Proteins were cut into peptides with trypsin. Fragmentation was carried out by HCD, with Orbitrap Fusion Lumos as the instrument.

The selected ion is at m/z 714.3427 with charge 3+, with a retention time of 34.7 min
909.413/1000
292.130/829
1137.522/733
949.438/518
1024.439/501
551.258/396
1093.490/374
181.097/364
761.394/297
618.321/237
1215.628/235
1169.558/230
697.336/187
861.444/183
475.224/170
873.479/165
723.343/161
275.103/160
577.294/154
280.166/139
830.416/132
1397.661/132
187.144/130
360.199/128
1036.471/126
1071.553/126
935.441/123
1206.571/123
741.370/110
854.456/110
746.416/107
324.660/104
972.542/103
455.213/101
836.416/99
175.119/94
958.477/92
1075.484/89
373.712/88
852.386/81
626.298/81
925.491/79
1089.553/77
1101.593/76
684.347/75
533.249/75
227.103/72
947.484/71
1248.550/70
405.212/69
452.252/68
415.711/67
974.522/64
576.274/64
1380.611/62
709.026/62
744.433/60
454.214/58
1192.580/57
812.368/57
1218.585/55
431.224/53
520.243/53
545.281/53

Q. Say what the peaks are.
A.
ion	m/z
y1	175.119
y3	360.199
y4	475.224
y5	576.274
y6	723.343
y7	852.386
y8	949.438
y9	1036.471
y10	1093.490
y11	1206.571
y12	1380.611
b6	551.258
b7++	324.660
b8	761.394
b9	935.441
b12	1192.580
y10-H2O	1075.484
b6-H2O	533.249

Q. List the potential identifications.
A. HGSPTAPIC(+71.04)LGSPEFTDQGR
Confidence: highly likely
Runners-up: none in contention

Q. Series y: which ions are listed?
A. y1, y3, y4, y5, y6, y7, y8, y9, y10, y11 and y12.